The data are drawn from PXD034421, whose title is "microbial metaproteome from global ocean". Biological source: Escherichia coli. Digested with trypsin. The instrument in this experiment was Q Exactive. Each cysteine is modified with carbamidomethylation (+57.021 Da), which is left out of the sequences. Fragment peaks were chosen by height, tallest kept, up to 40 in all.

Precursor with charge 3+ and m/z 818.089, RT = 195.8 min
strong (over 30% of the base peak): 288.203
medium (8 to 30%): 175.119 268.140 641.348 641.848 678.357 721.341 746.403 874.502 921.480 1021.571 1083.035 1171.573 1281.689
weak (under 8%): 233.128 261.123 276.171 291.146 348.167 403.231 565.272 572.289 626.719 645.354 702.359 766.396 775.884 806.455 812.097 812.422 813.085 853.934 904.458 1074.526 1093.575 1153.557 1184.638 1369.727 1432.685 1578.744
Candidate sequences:
* [-17.0265]-QRPAEIKDYSPYFKTIEDLR: confident
PTMs: cyclisation to pyroglutamate on the N-terminus; Calculated monoisotopic mass: 2451.2434 Da; Intensity explained: 87%; From protein: Keratin, type I cytoskeletal 14 (KRT14, P02533); Residues: 154-173; Protein's organism: Homo sapiens; Neutral mass: 2451.245 Da; Residues the ladder does not order: Q1-R2, P3-E5, Y9-S10, I16-E17
Assigned peaks: y1 = 175.119, int. PY-CO = 233.128, int. PY = 261.123, b2 = 268.140, int. FK = 276.171, y2 = 288.203, b3-NH3 = 348.167, y3 = 403.231, b5 = 565.272, y10²⁺ = 641.348, y10²⁺ iso1 = 641.848, y5 = 645.354, b6 = 678.357, y6 = 746.403, y12²⁺ = 766.396, b7 = 806.455, prec-NH3³⁺ = 812.422, b14²⁺ = 853.934, y7 = 874.502, b15²⁺ = 904.458, b8 = 921.480, y8 = 1021.571, b18-NH3²⁺ = 1074.526, b18²⁺ = 1083.035, b10-H2O = 1153.557, b10 = 1171.573, y9 = 1184.638, y10 = 1281.689